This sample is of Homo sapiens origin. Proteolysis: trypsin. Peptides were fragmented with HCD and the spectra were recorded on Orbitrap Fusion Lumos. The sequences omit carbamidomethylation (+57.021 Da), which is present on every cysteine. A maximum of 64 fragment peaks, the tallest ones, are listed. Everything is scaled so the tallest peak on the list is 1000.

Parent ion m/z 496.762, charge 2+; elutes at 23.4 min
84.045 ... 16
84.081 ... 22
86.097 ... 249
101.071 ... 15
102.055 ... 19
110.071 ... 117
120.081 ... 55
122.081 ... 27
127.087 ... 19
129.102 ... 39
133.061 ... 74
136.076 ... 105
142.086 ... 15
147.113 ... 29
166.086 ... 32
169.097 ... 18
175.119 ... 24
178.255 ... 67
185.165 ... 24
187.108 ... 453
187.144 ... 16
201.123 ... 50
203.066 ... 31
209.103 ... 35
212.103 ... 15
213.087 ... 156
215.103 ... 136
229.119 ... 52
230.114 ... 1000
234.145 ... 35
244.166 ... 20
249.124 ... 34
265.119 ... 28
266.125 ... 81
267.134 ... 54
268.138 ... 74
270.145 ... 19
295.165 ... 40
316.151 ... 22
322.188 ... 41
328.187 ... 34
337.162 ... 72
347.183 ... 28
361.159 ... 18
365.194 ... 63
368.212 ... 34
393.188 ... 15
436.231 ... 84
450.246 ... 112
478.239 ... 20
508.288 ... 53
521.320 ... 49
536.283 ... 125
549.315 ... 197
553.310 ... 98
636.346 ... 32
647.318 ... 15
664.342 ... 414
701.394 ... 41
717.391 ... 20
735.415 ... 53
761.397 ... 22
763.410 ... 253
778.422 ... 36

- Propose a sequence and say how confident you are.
  DVLAHQVPN
Estimated probability: 0.99

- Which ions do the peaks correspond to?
  230.114 y2
187.108 a2
664.342 b6
763.410 b7
86.097 L/I immonium
213.087 y2-NH3
215.103 b2
536.283 b5
110.071 H immonium
450.246 int LAHQ
436.231 int AHQV
266.125 int HQ
133.061 y1
337.162 int AHQ
365.194 int HQV
508.288 a5
735.415 a7
322.188 int LAH
778.422 y7
209.103 int AH
328.187 b3
636.346 a6
761.397 y7-NH3
84.045 Q-NH3 immonium
101.071 Q immonium
212.103 y2-H2O
647.318 b6-NH3

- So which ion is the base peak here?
  The ion y2 accounts for m/z 230.114: the last 2 residues (PN), charge 1+.

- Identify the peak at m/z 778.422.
  m/z: 778.422 | Ion: y7 | Description: the last 7 residues (LAHQVPN), charge 1+

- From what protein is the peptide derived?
  Ribosome biogenesis protein NOP53 (NOP53, Q9NZM5), residues 133 to 141.